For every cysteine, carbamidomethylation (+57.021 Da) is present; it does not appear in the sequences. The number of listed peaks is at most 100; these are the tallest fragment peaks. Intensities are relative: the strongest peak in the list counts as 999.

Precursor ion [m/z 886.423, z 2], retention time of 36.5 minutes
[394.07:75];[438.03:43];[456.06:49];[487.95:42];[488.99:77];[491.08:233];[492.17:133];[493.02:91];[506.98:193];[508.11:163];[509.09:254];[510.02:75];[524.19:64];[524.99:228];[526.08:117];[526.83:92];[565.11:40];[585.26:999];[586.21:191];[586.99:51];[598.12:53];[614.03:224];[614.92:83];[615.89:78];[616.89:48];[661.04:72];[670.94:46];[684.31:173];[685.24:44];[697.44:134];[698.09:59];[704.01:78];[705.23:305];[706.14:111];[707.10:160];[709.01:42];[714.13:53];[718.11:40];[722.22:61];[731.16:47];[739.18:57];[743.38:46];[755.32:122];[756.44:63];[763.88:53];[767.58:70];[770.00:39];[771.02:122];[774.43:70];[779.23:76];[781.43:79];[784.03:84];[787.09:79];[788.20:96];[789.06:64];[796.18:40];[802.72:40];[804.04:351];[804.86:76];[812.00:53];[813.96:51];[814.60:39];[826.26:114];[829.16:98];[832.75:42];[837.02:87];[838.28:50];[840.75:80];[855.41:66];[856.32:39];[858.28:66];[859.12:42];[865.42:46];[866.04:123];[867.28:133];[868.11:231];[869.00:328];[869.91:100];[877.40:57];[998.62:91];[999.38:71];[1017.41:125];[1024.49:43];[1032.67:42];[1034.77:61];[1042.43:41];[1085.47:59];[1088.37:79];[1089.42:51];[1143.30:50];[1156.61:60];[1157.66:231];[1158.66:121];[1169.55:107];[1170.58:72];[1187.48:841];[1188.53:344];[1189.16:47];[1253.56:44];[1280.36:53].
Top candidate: VMGAAADASDGAAVPANAGR
Probability correct: 99%
Explained intensity: 31%
Cleavages seen: 7 of 19
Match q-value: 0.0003
Precursor neutral mass: 1770.831 Da
Residues the ladder does not order: M2-D7, D10-A12, P15-R20
Explained peaks: {"y6": 585.26, "y6 M+1": 586.21, "y7": 684.31, "y7 M+1": 685.24, "y8": 755.32, "b9": 774.43, "y19++": 837.02, "y10-H2O": 865.42, "b12": 1017.41, "y12": 1085.47, "b13": 1088.37, "b13 M+1": 1089.42, "y13": 1156.61, "b14-H2O": 1169.55, "b14-H2O M+1": 1170.58, "b14": 1187.48, "b14 M+1": 1188.53, "y14-H2O": 1253.56}

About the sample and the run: Proteolysis was carried out with trypsin. Fragmentation used: CID. Fragment m/z values are accurate only to about 0.5.